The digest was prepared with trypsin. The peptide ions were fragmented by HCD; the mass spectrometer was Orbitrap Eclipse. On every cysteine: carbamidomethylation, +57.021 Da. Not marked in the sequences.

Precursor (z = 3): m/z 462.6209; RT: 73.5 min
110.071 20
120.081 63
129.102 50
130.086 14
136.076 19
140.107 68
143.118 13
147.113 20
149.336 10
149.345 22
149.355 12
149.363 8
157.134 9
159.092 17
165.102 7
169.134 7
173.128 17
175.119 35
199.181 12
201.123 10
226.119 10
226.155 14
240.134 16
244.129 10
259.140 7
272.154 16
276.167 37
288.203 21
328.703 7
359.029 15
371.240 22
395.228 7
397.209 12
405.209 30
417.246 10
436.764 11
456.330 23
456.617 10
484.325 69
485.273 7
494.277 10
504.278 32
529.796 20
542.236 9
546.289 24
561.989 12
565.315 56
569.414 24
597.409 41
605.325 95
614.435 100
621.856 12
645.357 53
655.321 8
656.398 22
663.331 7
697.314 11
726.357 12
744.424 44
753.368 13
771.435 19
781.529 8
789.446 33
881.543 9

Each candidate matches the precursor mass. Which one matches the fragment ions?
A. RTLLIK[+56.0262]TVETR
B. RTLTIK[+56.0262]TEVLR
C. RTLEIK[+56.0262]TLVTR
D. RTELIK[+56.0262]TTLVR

Answer: A, RTLLIK[+56.0262]TVETR. Count the b and y ions that match: 11 for A, 3 for B, 3 for C and 1 for D.

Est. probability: 0.90
Interpreted peaks:
ion	m/z
y1	175.119
y2	276.167
y3	405.209
y4	504.278
y5	605.325
y6	789.446
y6^2	395.228
b3	371.240
b4	484.325
b5	597.409
b6	781.529
y2-NH3	259.140
y4-NH3^2	244.129
y6-H2O	771.435
a4	456.330
a5	569.414
precursor-H2O^3	456.617